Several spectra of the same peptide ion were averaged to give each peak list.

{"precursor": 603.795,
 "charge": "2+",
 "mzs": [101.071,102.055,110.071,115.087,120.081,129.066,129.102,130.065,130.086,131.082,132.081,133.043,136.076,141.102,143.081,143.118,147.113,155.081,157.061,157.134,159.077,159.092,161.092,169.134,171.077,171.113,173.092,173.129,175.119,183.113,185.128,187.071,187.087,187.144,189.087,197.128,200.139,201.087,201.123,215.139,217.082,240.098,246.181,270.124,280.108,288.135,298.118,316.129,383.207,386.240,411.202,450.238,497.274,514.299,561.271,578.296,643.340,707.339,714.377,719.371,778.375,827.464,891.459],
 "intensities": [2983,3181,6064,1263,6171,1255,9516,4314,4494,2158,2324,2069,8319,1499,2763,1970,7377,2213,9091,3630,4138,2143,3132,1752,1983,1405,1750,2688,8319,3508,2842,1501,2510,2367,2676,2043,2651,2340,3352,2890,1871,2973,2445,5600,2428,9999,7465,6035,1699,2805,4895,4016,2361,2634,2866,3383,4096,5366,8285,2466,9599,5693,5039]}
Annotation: y1 147.113, y2 246.181, y4 450.238, y5 578.296, y6 707.339, y7 778.375, y8 891.459, b2 316.129, y1-H2O 129.102, y1-NH3 130.086, y4-CH4SO 386.240, y5-CH4SO 514.299, y5-NH3 561.271, y6-CH4SO 643.340, y7-CH4SO 714.377, y8-CH4SO 827.464, b2-H2O 298.118, b3-H2O 411.202, a1 102.055, a2 288.135, Q immonium 101.071, W immonium 159.092
Ranking:
  EWLAEQGM(ox)VK, probability 99%
Mods: oxidation on M8
Monoisotopic mass: 1205.5751 Da
Matched intensity: 47%
Bond coverage: 7 of 9
Source protein: Glucose-1-phosphatase (agp, P19926)
Order not shown by the fragments: E1-W2, G7-M8

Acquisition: Taxonomy: Escherichia coli. These are HCD spectra.